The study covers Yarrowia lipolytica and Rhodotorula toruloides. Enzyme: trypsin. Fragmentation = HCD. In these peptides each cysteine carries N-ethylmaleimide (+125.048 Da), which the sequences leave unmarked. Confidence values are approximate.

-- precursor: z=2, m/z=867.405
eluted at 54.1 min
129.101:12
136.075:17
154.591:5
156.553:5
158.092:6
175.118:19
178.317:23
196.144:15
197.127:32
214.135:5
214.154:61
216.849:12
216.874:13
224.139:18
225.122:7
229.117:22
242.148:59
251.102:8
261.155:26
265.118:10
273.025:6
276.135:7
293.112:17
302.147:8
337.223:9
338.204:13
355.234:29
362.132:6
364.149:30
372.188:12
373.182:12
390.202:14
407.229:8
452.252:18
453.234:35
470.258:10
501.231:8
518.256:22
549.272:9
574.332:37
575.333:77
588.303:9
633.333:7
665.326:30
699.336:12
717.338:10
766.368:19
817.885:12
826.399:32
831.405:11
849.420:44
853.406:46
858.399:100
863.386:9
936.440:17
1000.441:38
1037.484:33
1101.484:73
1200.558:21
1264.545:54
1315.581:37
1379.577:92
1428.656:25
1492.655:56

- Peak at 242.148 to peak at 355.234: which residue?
  A difference of 113.086 is observed; it matches leucine or isoleucine (L/I), residue mass 113.084.

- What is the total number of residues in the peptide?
  14 residues.

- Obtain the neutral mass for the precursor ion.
  The neutral mass is 1732.795 Da, from (m/z − 1.00728) × 2.

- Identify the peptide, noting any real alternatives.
  1) QLIDYTM[Oxidation]STFQENK: 0.99

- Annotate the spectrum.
  precursor-H2O^2 = 858.399, y11 = 1379.577, y9 = 1101.484, a2 = 214.154, b2 = 242.148, y12 = 1492.655, y10 = 1264.545, y7 = 853.406, y8 = 1000.441, y11-CH4SO = 1315.581, b4-NH3 = 453.234, y9-CH4SO = 1037.484, y5 = 665.326, b3 = 355.234, y2 = 261.155, y12-CH4SO = 1428.656, internal ID = 229.117, y4 = 518.256, y10-CH4SO = 1200.558, y6 = 766.368, b2-H2O = 224.139, b4-H2O = 452.252, immonium Y = 136.075, y8-CH4SO = 936.440, y3 = 390.202, b3-NH3 = 338.204, y3-H2O = 372.188, y1-H2O = 129.101, b4 = 470.258, b6-NH3 = 717.338, internal YT = 265.118, b3-H2O = 337.223, b7-H2O = 863.386, y4-NH3 = 501.231, b2-NH3 = 225.122, b5 = 633.333, internal FQ = 276.135

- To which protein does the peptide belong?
  NADH:ubiquinone reductase (non-electrogenic) (RHTO0S_03e08020g, A0A061AL67, Rhodotorula toruloides), residues 364 to 377 (shared; other genes: 2).